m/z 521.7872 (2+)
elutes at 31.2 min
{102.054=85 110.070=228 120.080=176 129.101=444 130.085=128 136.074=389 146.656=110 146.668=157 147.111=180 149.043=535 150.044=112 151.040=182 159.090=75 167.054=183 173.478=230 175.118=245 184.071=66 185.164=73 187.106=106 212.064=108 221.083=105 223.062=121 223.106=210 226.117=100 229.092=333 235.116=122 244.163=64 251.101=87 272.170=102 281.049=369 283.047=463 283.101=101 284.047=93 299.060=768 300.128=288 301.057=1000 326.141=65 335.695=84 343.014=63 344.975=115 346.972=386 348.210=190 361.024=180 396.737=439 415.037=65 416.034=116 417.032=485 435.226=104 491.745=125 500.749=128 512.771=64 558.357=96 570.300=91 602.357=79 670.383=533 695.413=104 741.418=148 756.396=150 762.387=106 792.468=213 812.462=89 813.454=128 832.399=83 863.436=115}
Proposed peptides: {"YSPHLLANK": "98%"}
Formula: C48H75N13O13 | Theoretical neutral mass: 1041.5607 Da | Error: -0.8 ppm | Backbone bonds with an ion: 4 of 8 | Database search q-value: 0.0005 | Measured neutral mass: 1041.560 Da | Residues whose order the peaks leave open: Y1-S2, L5-N8
Peak identities:
mz,ion
147.111,y1
558.357,y5
695.413,y6
348.210,y6++
792.468,y7
396.737,y7++
251.101,b2
129.101,y1-H2O
130.085,y1-NH3
223.106,a2
110.070,immonium H
136.074,immonium Y

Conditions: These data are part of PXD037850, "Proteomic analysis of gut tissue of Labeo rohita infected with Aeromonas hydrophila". Biological source: Labeo rohita. The sample: material: intestine tissue; treatment: vehicle (PBS injection); time: 48 hours post infection. The proteins had been digested by trypsin. The instrument was Orbitrap Fusion, and the fragmentation method was HCD.